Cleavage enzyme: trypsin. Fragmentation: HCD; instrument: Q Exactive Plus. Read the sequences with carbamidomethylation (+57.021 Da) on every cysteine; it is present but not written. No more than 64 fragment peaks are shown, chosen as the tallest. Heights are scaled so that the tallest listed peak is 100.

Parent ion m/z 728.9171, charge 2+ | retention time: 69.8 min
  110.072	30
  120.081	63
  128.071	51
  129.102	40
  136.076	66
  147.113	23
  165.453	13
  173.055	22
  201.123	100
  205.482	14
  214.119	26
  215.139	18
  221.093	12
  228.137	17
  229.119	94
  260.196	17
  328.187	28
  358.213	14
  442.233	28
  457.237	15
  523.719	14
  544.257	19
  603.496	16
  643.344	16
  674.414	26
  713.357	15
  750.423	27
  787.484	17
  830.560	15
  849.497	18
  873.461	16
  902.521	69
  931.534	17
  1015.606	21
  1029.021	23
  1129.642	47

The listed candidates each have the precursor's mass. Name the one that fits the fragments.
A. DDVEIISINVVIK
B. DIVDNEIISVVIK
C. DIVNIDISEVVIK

Answer: C, DIVNIDISEVVIK. The b and y ions that match come to 2 for A, 5 for B and 10 for C.

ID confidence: confident
Fragment matches: 147.113 [y_1], 260.196 [y_2], 674.414 [y_6], 787.484 [y_7], 902.521 [y_8], 1015.606 [y_9], 1129.642 [y_10], 229.119 [b_2], 328.187 [b_3], 442.233 [b_4], 129.102 [y_1-H2O], 201.123 [a_2], 214.119 [int. VN], 228.137 [int. NI]